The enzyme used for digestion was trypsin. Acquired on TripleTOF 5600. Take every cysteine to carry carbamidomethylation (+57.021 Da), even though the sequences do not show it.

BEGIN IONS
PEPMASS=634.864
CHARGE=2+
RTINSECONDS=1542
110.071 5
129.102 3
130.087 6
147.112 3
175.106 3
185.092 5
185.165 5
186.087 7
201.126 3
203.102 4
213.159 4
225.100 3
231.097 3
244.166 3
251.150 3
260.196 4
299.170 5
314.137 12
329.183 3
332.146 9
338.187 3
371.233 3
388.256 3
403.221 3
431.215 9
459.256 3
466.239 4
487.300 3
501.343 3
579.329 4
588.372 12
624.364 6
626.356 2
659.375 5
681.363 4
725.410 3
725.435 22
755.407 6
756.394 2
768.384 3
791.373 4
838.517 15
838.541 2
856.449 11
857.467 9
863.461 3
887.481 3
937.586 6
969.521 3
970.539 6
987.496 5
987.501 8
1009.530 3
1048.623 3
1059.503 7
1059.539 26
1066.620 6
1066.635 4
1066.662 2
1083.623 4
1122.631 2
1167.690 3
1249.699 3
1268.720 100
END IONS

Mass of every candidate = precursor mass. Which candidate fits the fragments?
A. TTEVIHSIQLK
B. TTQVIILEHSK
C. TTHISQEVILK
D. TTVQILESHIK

Option A, TTEVIHSIQLK. Match counts for b and y ions: 17 for A, 5 for B, 7 for C and 7 for D.

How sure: 99%
Fragment matches:
precursor	1268.720
y6	725.435
y7	838.517
y5	588.372
b3-H2O	314.137
b4	431.215
b3	332.146
y1-NH3	130.087
y9	1066.620
y8	937.586
b2-H2O	185.092
imm(H)	110.071
y2	260.196
int HSIQ	466.239
b6	681.363
b2	203.102
b8-H2O	863.461
y3	388.256
a4	403.221
y4	501.343
y1-H2O	129.102
b7	768.384
y9-H2O	1048.623
b9	1009.530
a2	175.106
y1	147.112
int SIQ	329.183
y3-NH3	371.233
y10	1167.690
b10	1122.631
precursor-NH3++	626.356